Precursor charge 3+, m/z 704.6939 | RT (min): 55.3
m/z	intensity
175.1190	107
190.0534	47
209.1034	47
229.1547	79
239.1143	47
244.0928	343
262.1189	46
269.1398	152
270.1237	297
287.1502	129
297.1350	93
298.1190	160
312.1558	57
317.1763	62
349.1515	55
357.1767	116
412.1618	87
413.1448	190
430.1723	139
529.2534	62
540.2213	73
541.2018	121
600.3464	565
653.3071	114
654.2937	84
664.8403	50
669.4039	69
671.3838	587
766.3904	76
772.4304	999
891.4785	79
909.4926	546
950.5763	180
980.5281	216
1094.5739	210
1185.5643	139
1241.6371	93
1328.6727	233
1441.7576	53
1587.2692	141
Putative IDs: {"QWDQLISFNAHTAPATGVR": 0.99}
Mods: none | Calculated monoisotopic mass: 2111.0548 Da | Precursor mass error: +2.4 ppm | Cleavages seen: 11 of 18 | Measured neutral mass: 2111.060 Da
Assigned peaks:
175.1190	107	y1
190.0534	47	unassigned
209.1034	47	AH internal
229.1547	79	unassigned
239.1143	47	HT internal
244.0928	343	DQ internal
262.1189	46	FN internal
269.1398	152	unassigned
270.1237	297	unassigned
287.1502	129	a2
297.1350	93	b2-H2O
298.1190	160	b2-NH3
312.1558	57	unassigned
317.1763	62	unassigned
349.1515	55	SFN internal
357.1767	116	DQL internal
412.1618	87	b3-H2O
413.1448	190	b3-NH3
430.1723	139	b3
529.2534	62	unassigned
540.2213	73	b4-H2O
541.2018	121	b4-NH3
600.3464	565	y6
653.3071	114	b5-H2O
654.2937	84	b5-NH3
664.8403	50	y13²⁺
669.4039	69	unassigned
671.3838	587	y7
766.3904	76	b6-H2O
772.4304	999	y8
891.4785	79	y9-H2O
909.4926	546	y9
950.5763	180	unassigned
980.5281	216	y10
1094.5739	210	y11
1185.5643	139	b10-H2O
1241.6371	93	y12
1328.6727	233	y13
1441.7576	53	y14
1587.2692	141	unassigned

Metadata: The sample was taken from Schistosoma mansoni. Sample details: material: esophageal fragment; time: adult, 45 days after mouse infection. The proteins were cleaved with trypsin.